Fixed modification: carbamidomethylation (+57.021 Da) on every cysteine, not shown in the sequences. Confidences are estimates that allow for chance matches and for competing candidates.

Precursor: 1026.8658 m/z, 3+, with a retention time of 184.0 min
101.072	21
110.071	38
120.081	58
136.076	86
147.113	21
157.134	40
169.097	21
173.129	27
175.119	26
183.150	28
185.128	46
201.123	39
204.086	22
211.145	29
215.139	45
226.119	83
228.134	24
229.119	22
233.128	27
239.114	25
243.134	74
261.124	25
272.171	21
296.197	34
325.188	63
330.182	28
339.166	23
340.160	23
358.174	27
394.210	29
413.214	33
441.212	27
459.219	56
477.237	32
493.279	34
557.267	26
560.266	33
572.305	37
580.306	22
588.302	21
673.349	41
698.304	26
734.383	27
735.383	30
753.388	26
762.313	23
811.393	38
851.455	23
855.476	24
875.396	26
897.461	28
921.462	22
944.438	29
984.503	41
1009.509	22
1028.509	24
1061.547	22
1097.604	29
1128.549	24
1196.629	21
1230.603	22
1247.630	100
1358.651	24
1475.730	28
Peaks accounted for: 358.17 y3 +HTT | 459.22 y4 +T | 560.27 y5 +T | 673.35 y6 +L | 1247.63 y11 | 1475.73 y13 +VE | 243.13 b2 +LE | 477.24 b4 +FS | 753.39 b6 +IY | 921.46 b8 +PA | 340.16 y3-H2O | 441.21 y4-H2O | 1230.60 y11-NH3 | 1358.65 y12-H2O | 572.31 b5-H2O | 735.38 b6-H2O | 215.14 a2 | 325.19 internal PQV | 394.21 internal PAPQ | 493.28 internal PAPQV | 580.31 internal PAPQVS | 101.07 imm(Q) | 110.07 imm(H) | 120.08 imm(F) | 136.08 imm(Y)
First choice: LEFSIYPAPQVSTAVVEPYNSILTTHTT
Confidence: 0.90
Bond coverage: 10 of 27
Precursor neutral mass: 3077.576 Da

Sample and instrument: The sample derives from Homo sapiens. Sample conditions: material: breast tumour tissue (FFPE) spiked with super-SILAC mix. Spectra were acquired by HCD fragmentation.